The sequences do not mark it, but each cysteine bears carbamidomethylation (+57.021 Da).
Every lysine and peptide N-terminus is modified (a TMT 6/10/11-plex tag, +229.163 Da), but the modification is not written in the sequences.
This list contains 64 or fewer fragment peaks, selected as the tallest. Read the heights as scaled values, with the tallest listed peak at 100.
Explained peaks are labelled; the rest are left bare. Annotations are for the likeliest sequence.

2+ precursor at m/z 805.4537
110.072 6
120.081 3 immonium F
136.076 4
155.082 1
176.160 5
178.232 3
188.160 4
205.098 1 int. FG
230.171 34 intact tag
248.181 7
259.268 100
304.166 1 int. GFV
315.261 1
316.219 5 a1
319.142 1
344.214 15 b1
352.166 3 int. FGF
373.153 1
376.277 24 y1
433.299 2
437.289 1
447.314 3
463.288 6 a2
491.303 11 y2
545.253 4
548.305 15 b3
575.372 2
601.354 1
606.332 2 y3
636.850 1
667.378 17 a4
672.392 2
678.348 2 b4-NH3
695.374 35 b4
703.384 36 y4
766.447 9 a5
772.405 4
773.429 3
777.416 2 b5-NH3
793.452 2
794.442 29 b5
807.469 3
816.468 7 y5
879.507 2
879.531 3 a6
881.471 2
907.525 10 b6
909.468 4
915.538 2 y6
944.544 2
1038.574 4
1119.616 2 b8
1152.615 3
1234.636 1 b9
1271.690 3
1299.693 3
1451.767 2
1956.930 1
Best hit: NFGFVIPDDK 99%
Modifications: only the fixed ones; Chemical formula: C70[13C]8H118N14[15N]2O20; Precursor error: +0.7 ppm; Bonds covered: 8 of 9; Protein match: Ribonuclease R (rnr, O32231); Organism: Bacillus subtilis; Residues the ladder does not order: F2-G3

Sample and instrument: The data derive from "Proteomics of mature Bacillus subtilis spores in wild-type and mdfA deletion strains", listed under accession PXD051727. The sample originates from Bacillus subtilis PY79. Recorded for this sample: strain: PY79; material: mature spores; extract: high pH reversed-phase peptide fraction; fraction: 5. Enzyme: trypsin. Acquired on Orbitrap Fusion.